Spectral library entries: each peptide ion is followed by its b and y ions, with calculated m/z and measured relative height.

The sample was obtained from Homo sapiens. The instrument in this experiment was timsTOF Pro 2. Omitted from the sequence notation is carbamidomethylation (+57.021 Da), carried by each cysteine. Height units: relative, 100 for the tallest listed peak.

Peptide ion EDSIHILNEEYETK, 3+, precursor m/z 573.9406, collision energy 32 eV
377.203 = 100% [y3]
695.336 = 92% [b6]
798.352 = 83% [y6]
669.309 = 70% [y5]
540.266 = 65% [y4]
1025.479 = 27% [y8]
795.886 = 14% [y13^2+]

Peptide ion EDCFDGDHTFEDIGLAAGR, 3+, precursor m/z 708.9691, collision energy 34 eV
643.828 = 100% [y12^2+]
657.404 = 96% [y7]
787.366 = 96% [y15^2+]
998.429 = 86% [y18^2+]
612.717 = 81% [b10^2+]
374.215 = 75% [y4]
772.431 = 69% [y8]
1048.542 = 64% [y10]
487.299 = 54% [y5]
544.320 = 53% [y6]
860.900 = 31% [y16^2+]
303.178 = 30% [y3]
839.251 = 25% [b7]

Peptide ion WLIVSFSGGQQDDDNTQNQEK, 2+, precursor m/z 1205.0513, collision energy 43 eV
1206.487 = 100% [y10]
518.257 = 77% [y4]
413.255 = 71% [b3]
890.477 = 62% [b8]
1075.557 = 50% [b10]
833.456 = 41% [b7]
746.424 = 26% [b6]

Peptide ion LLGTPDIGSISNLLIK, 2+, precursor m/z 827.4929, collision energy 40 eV
385.245 = 100% [b4]
373.281 = 80% [y3]
284.197 = 79% [b3]
944.578 = 55% [y9]
227.175 = 53% [b2]
1057.662 = 46% [y10]
597.324 = 44% [b6]
1172.688 = 43% [y11]
887.556 = 39% [y8]
600.408 = 38% [y5]
687.440 = 36% [y6]
800.524 = 29% [y7]
710.408 = 27% [b7]
854.462 = 24% [b9]
1269.741 = 19% [y12]
1427.810 = 17% [y14]
1168.621 = 14% [b12]
1281.705 = 6% [b13]

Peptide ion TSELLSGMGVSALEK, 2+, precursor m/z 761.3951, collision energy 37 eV
978.492 = 100% [y10]
431.214 = 72% [b4]
389.239 = 71% [y3]
1091.577 = 69% [y11]
891.460 = 54% [y9]
544.298 = 53% [b5]
318.130 = 52% [b3]
460.277 = 46% [y4]
975.482 = 45% [b10]
646.377 = 44% [y6]
547.309 = 38% [y5]
703.398 = 37% [y7]
834.439 = 21% [y8]
631.330 = 18% [b6]
1333.703 = 18% [y13]
1204.661 = 18% [y12]

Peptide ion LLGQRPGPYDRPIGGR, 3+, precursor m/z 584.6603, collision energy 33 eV
763.403 = 100% [y14^2+]
328.204 = 98% [y6^2+]
627.341 = 82% [b11^2+]
592.812 = 80% [y11^2+]
568.357 = 76% [b5]
734.892 = 57% [y13^2+]
1097.574 = 53% [b10]
982.547 = 52% [b9]
499.299 = 51% [y5]
722.431 = 47% [b7]
655.400 = 41% [y6]

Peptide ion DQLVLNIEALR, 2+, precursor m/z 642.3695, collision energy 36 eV
244.093 = 100% [b2]
828.494 = 58% [y7]
357.177 = 37% [b3]
715.410 = 35% [y6]
601.367 = 26% [y5]
1040.646 = 24% [y9]
359.240 = 23% [y3]
927.562 = 22% [y8]
569.329 = 22% [b5]
456.245 = 16% [b4]

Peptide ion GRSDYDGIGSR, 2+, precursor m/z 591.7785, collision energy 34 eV
489.278 = 100% [y5]
301.162 = 98% [b3]
694.279 = 73% [b6]
864.385 = 71% [b8]
432.257 = 50% [y4]
1008.438 = 41% [b10]
969.427 = 24% [y9]

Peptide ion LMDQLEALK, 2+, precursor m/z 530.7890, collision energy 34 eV
947.487 = 100% [y8]
460.277 = 81% [y4]
260.197 = 79% [y2]
816.446 = 74% [y7]
701.419 = 62% [y6]
488.217 = 58% [b4]
801.381 = 54% [b7]
331.234 = 52% [y3]
573.361 = 48% [y5]
730.344 = 39% [b6]

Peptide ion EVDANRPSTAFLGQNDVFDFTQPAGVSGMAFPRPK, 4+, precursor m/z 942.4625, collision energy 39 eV
772.406 = 100% [y15^2+]
903.454 = 70% [y17^2+]
1141.057 = 69% [y21^2+]
651.328 = 68% [b12^2+]
594.786 = 61% [b11^2+]
657.853 = 61% [y13^2+]
1358.670 = 57% [b13]
521.252 = 56% [b10^2+]
1026.522 = 54% [y19^2+]
644.388 = 53% [y5]
1188.564 = 53% [b11]
679.839 = 52% [b13^2+]
743.868 = 51% [b14^2+]
1290.139 = 51% [y24^2+]
976.988 = 49% [y18^2+]
721.882 = 45% [y14^2+]
1363.673 = 39% [y25^2+]
415.182 = 39% [b4]
981.471 = 38% [b18^2+]
858.403 = 37% [b16^2+]
1146.609 = 36% [y11]
1314.699 = 36% [y13]
497.319 = 34% [y4]
903.487 = 34% [y8]
1084.036 = 34% [y20^2+]
990.519 = 30% [y9]
1038.985 = 28% [b19^2+]
1217.646 = 26% [y12]
970.459 = 22% [b9]
1233.597 = 21% [y23^2+]
715.425 = 18% [y6]
1301.648 = 15% [b12]
1041.496 = 7% [b10]
800.889 = 6% [b15^2+]